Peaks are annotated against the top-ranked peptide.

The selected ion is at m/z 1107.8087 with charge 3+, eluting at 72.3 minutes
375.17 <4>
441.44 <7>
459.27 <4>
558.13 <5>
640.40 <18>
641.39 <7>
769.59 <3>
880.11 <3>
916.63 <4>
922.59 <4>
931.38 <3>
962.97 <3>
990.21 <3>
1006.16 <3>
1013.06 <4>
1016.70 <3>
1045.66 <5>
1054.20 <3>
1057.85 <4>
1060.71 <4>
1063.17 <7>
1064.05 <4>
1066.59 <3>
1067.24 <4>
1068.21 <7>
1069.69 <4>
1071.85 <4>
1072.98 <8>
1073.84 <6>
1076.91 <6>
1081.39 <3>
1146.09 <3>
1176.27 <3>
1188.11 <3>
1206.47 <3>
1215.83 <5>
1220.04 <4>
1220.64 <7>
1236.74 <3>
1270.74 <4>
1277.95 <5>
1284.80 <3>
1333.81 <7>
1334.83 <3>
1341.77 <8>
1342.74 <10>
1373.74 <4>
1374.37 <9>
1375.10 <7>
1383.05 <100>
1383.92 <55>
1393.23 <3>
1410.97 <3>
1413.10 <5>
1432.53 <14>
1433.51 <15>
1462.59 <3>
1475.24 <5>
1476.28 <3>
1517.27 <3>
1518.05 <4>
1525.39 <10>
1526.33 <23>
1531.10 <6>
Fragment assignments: y3 (375.17), b3 (459.27), b4 (558.13), y6 (640.40), y6 iso1 (641.39), y7 (769.59), y16++ (962.97), y21++ (1220.04), y22++ (1284.80), b22++ (1341.77), y24++ (1383.05), y25++ (1432.53), y26++ (1525.39)
Best hit: (+57.02)-NTWVPVEGSRDVC(+57.02)NC(+57.02)C(+57.02)ETGNC(+57.02)EPPALSR, probability 70%
Precursor neutral mass: 3320.404 Da

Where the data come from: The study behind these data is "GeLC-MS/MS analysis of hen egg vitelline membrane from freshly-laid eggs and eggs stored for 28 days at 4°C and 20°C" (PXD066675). Taxon: Gallus gallus. Proteins were digested with trypsin. Measured on LTQ Orbitrap Velos. Low-resolution MS/MS; allow 0.5 m/z on fragment masses.